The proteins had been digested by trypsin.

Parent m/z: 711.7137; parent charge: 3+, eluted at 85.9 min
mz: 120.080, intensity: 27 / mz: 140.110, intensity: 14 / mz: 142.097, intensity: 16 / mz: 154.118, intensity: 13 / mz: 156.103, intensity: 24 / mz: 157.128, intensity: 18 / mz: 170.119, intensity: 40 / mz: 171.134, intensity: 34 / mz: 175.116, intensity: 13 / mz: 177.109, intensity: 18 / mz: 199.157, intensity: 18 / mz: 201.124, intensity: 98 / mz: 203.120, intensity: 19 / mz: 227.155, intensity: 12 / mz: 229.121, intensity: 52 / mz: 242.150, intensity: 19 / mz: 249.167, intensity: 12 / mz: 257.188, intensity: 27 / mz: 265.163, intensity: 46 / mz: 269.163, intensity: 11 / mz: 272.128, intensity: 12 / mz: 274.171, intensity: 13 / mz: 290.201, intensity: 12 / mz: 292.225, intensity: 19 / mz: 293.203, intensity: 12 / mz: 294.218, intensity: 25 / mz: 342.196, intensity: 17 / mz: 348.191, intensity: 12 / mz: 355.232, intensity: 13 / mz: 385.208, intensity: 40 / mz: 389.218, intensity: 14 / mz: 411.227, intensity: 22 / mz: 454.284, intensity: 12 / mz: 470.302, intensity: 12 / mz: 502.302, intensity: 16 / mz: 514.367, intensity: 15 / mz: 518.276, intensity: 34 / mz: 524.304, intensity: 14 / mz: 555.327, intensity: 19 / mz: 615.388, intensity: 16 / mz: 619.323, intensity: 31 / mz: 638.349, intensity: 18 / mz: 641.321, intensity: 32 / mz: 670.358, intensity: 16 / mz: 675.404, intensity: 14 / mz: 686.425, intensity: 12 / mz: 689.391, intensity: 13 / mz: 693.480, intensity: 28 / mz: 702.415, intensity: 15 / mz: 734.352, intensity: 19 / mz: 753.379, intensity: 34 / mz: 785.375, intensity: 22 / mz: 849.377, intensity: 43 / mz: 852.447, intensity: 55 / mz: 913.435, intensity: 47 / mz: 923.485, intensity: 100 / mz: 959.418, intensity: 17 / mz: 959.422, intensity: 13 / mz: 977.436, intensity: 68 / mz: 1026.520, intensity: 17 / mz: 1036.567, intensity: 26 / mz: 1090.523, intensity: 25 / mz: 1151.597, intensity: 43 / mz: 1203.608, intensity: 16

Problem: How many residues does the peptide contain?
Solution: Number of residues: 18.

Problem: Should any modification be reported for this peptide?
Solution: Yes, the peptide is modified: oxidation on M16.

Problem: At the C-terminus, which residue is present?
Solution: Arginine (R)

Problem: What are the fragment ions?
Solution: 175.116 y1, 518.276 y4, 619.323 y5, 734.352 y6, 849.377 y7, 977.436 y8, 1090.523 y9, 1203.608 y10, 229.121 b2, 342.196 b3, 689.391 b6, 555.327 y5-CH4SO, 785.375 y7-CH4SO, 913.435 y8-CH4SO, 959.422 y8-H2O, 1026.520 y9-CH4SO, 411.227 b4-H2O, 524.304 b5-H2O, 201.124 a2, 348.191 int SLF, 355.232 int LQL, 389.218 int FLQ, 502.302 int LFLQ, 120.080 Imm-F

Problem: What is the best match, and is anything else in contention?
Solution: {"DLLSLFLQLIQDDTPM[Oxidation]VR": "99%"}
Apparently also in the isolation window: LGVDIAVDSTGVFK, charge 2, m/z 710.89; its peaks: 385.208 b4, 638.349 y6, 753.379 y7, 852.447 y8, 923.485 y9, 1036.567 y10, 1151.597 y11